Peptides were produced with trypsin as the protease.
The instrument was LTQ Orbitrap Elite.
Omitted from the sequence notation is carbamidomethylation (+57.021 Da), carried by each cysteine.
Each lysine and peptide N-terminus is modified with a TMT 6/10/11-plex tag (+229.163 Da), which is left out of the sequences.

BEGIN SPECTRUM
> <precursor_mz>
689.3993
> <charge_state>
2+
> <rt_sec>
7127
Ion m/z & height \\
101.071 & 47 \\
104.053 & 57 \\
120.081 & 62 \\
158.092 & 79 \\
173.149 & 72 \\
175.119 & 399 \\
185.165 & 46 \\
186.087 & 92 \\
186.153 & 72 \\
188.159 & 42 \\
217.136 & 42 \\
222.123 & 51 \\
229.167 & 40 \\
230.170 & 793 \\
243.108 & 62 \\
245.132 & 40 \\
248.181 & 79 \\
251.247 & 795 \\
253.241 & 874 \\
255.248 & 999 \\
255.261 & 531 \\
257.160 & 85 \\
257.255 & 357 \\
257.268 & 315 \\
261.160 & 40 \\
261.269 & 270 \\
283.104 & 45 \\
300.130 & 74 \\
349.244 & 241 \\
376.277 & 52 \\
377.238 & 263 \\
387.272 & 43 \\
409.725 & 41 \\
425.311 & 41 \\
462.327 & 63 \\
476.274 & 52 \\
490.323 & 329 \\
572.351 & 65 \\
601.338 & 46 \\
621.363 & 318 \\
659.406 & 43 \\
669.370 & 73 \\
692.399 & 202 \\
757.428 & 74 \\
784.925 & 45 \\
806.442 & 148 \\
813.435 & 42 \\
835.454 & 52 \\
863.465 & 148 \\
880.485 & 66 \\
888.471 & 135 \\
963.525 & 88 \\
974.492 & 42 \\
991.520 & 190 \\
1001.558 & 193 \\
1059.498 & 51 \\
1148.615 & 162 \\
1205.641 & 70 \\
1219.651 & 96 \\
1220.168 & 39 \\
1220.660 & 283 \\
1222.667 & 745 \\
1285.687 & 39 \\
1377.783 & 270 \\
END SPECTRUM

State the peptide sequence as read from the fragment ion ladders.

For the precursor at m/z 689.3993 in charge state 2+, the neutral mass is 1376.784 Da.

Stepping through the y ions from the C-terminus, beginning from water plus a proton (19.018):
y1 175.119: +156.101 = R
y3 387.272: +212.153 = a gap, perhaps L/I + V
y5 572.351: +185.079 = a gap, perhaps A + N, or G + Q
y7 757.428: +185.077 = a gap, perhaps A + N, or G + Q
y8 888.471: +131.043 = M
y9 1001.558: +113.087 = L/I
Delta mass, final y ion to intact peptide (MH+): 376.23 = F with the terminal +229.16

Reading the b ions from the N-terminus, with a proton (1.007) as the start:
b1 377.238: +376.231 = F with the terminal +229.16
b2 490.323: +113.085 = L/I
b3 621.363: +131.040 = M
b4 692.399: +71.036 = A
b5 806.442: +114.043 = N
b6 863.465: +57.023 = G
b7 991.520: +128.055 = Q
MH+ - H2O - last b ion: 368.26 = a gap, left open

From these steps alone: FLMANGQ[gap 212.153]R. L = Leu or Ile.

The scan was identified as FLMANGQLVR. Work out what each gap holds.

LV weighs 212.152, for the gap of 212.153.
Peptide mass: 1376.780 Da (calculated).

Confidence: very strong, 99%
Explained peaks: Q immonium (101.071), M immonium (104.053), F immonium (120.081), y1-NH3 (158.092), y1 (175.119), intact tag (230.170), int ANG (243.108), y2-NH3 (257.160), int NGQ (300.130), a1 (349.244), b1 (377.238), y3 (387.272), a2 (462.327), b2 (490.323), y5 (572.351), b3 (621.363), y6-NH3 (669.370), b4 (692.399), y7 (757.428), b5 (806.442), b6 (863.465), y8 (888.471), a7 (963.525), b7-NH3 (974.492), b7 (991.520), y9 (1001.558), precursor (1377.783)